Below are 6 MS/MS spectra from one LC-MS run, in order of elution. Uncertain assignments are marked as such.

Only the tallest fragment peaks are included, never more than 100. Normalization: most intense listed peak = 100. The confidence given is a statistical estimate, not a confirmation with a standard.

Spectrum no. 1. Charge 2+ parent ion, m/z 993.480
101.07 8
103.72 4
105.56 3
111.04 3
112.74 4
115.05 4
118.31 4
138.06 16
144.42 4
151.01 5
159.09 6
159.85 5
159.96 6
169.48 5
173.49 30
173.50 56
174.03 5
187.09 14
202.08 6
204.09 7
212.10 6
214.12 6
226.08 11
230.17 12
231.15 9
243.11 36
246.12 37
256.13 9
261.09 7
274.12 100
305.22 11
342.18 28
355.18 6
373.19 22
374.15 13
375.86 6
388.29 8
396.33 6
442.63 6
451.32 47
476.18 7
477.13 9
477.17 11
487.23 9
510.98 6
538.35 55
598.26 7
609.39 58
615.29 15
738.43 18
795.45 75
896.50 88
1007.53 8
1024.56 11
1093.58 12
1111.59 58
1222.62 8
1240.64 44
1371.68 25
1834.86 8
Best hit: SWVNQMESQTGEASK[TMTpro]
Chance of being right: 99%
Cleavages seen: 13 of 14
Order taken from the database: S1-W2
Ions assigned: 451.32: y1 | 538.35: y2 | 609.39: y3 | 738.43: y4 | 795.45: y5 | 896.50: y6 | 1024.56: y7 | 1111.59: y8 | 1240.64: y9 | 1371.68: y10 | 274.12: b2 | 373.19: b3 | 487.23: b4 | 615.29: b5 | 1007.53: y7-NH3 | 1093.58: y8-H2O | 1222.62: y9-H2O | 355.18: b3-H2O | 598.26: b5-NH3 | 246.12: a2 | 214.12: int(VN) | 243.11: int(NQ) | 261.09: int(ME) | 342.18: int(VNQ) | 374.15: int(NQM) | 476.18: int(QMES) | 101.07: Q immonium | 159.09: W immonium | 305.22: intact tag

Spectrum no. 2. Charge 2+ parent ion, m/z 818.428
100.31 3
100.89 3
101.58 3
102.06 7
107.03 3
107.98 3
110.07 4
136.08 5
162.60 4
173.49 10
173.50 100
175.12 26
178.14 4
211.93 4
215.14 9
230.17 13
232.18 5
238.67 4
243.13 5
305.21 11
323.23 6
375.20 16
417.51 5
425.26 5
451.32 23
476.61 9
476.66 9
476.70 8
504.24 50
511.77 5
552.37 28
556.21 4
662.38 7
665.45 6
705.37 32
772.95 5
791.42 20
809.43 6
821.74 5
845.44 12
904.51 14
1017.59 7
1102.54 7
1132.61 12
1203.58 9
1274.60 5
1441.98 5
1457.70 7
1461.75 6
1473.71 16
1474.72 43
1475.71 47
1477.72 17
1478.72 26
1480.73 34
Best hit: [TMTpro]-GATQQ[Deamidated]ILDEAER
Chance of being right: 98%
Cleavages seen: 9 of 11
Order taken from the database: G1-A2, A10-E11
Ions assigned: 175.12: y1 | 375.20: y3 | 504.24: y4 | 845.44: y7 | 1102.54: y9 | 1203.58: y10 | 662.38: b4 | 791.42: b5 | 904.51: b6 | 1017.59: b7 | 1132.61: b8 | 1461.75: b11 | 809.43: parent-H2O++ | 102.06: E immonium | 305.21: intact tag

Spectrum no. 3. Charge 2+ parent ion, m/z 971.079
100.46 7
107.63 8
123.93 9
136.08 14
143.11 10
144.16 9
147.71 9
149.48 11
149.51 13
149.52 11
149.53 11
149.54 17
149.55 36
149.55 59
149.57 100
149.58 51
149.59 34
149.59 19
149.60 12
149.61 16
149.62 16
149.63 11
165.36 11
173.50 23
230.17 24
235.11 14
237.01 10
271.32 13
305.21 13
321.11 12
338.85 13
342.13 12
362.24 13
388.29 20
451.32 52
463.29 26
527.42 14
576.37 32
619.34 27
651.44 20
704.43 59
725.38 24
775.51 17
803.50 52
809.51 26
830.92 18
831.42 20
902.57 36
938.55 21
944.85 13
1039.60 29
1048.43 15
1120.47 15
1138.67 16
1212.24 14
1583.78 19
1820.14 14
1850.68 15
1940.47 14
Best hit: [TMTpro]-GTIQVVTQ[Deamidated]GTSLK[TMTpro]
Chance of being right: 99%
Cleavages seen: 10 of 12
Order taken from the database: G9-T10, S11-L12
Ions assigned: 451.32: y1 | 651.44: y3 | 809.51: y5 | 938.55: y6 | 1039.60: y7 | 1138.67: y8 | 362.24: b1 | 463.29: b2 | 576.37: b3 | 704.43: b4 | 803.50: b5 | 902.57: b6 | 775.51: a5 | 305.21: intact tag

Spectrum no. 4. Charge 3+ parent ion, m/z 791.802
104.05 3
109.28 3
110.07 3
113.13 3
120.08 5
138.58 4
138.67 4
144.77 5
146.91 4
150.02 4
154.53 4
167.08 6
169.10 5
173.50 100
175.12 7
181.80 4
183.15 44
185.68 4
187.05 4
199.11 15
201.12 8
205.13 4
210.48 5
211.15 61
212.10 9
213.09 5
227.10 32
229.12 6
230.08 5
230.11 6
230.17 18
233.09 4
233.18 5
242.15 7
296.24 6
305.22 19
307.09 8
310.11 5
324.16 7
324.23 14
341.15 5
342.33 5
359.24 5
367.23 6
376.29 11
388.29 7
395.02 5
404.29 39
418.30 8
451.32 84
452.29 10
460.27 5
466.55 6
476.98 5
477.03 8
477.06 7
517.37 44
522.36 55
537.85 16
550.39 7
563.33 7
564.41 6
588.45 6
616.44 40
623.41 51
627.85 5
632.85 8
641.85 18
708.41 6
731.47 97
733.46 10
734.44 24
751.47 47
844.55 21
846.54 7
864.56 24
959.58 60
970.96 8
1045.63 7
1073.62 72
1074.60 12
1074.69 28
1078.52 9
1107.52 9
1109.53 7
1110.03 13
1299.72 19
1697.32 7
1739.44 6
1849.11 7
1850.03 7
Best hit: [TMTpro]-VLVDIN[Deamidated]NPEPLIQTAK[TMTpro]
Chance of being right: 95%
Cleavages seen: 13 of 15
Order taken from the database: P8-E9, P10-L11
Ions assigned: 451.32: y1 | 522.36: y2 | 623.41: y3 | 751.47: y4 | 864.56: y5 | 1074.69: y7 | 537.85: y7++ | 404.29: b1 | 517.37: b2 | 616.44: b3 | 731.47: b4 | 844.55: b5 | 959.58: b6 | 1073.62: b7 | 1299.72: b9 | 733.46: y4-H2O | 734.44: y4-NH3 | 367.23: y4-H2O++ | 846.54: y5-H2O | 376.29: a1 | 1045.63: a7 | 183.15: int(PL-CO) | 199.11: int(PE-CO) | 201.12: int(DI-CO) | 211.15: int(PL) | 212.10: int(NP) | 227.10: int(PE) | 229.12: int(DI) | 230.08: int(N[Deamidated]N) | 230.11: int(QT) | 242.15: int(IQ) | 324.16: int(PEP) | 324.23: int(PLI) | 341.15: int(NPE) | 452.29: int(PLIQ) | 305.22: intact tag

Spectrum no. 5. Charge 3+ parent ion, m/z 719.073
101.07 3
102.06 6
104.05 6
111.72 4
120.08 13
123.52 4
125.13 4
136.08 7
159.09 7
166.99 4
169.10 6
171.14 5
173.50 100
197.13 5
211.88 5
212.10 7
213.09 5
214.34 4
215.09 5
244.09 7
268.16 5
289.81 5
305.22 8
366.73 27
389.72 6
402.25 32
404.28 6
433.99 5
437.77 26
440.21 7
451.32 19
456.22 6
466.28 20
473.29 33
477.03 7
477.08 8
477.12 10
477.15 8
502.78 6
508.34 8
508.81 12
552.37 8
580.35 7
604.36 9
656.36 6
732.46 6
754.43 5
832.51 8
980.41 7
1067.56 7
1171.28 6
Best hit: [TMTpro]-SVLQAAAAAAASMQLPPPR as its M+1 isotope
Chance of being right: 60%
Ions assigned: 466.28: y4 | 1067.56: y10 | 732.46: b4 | 101.07: Q immonium | 104.05: M immonium | 305.22: intact tag

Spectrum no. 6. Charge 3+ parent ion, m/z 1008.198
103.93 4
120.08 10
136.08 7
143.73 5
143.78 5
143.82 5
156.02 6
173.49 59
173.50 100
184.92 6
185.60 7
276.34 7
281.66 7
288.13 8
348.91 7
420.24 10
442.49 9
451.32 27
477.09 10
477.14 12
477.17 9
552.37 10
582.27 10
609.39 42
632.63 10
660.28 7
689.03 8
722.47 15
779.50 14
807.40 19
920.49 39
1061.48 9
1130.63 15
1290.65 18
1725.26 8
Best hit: [TMTpro]-N[Deamidated]NLC[Carbamidomethyl]LPIC[Carbamidomethyl]PPNIESMEILGTK[TMTpro]
Chance of being right: 85%
Cleavages seen: 9 of 20
Order taken from the database: N2-C4, P6-I7, P9-I17
Ions assigned: 451.32: y1 | 552.37: y2 | 609.39: y3 | 722.47: y4 | 420.24: b1 | 807.40: b4 | 920.49: b5 | 1130.63: b7 | 1290.65: b8

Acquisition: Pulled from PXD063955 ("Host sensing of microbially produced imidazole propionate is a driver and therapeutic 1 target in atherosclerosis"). Origin (species): Mus musculus. Cells lysed in 2% SDS/TCEP buffer with protease and phosphatase inhibitors, boiled, clarified; protein digested and analysed by LC-MS/MS on an Orbitrap Fusion, likely isobaric-labelled multiplexes with peptide fractions. Cleaved with trypsin. Recorded with HCD fragmentation (instrument: Orbitrap Fusion).